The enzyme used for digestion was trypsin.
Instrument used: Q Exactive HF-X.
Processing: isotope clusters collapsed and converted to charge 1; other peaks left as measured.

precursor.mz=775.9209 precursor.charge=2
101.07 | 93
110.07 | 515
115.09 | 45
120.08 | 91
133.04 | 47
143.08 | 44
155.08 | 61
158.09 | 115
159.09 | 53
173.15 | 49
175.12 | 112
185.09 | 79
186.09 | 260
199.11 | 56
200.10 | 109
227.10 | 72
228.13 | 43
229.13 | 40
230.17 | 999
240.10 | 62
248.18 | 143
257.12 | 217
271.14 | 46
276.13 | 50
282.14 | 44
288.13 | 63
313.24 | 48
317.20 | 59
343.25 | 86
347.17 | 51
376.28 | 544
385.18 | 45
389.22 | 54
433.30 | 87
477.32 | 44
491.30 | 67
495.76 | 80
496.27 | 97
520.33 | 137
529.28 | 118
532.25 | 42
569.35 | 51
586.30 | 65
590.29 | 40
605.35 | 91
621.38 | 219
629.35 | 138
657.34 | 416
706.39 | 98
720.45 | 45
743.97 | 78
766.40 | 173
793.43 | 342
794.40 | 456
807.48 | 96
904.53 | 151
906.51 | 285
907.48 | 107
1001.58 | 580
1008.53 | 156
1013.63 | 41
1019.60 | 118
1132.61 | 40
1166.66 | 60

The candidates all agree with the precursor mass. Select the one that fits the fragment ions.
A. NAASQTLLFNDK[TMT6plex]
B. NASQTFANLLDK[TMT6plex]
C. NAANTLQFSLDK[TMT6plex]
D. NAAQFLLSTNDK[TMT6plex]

D.

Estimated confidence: high, 99%
Fragment ions: 101.07 imm. Q; 120.08 imm. F; 158.09 a2; 186.09 b2; 229.13 a3; 230.17 intact tag; 240.10 b3-NH3; 257.12 b3; 271.14 internal-AAQ; 347.17 internal-AQF; 376.28 y1; 385.18 b4; 389.22 internal-QFL; 491.30 y2; 532.25 b5; 605.35 y3; 706.39 y4; 793.43 y5; 906.51 y6; 1001.58 y7-H2O; 1019.60 y7; 1166.66 y8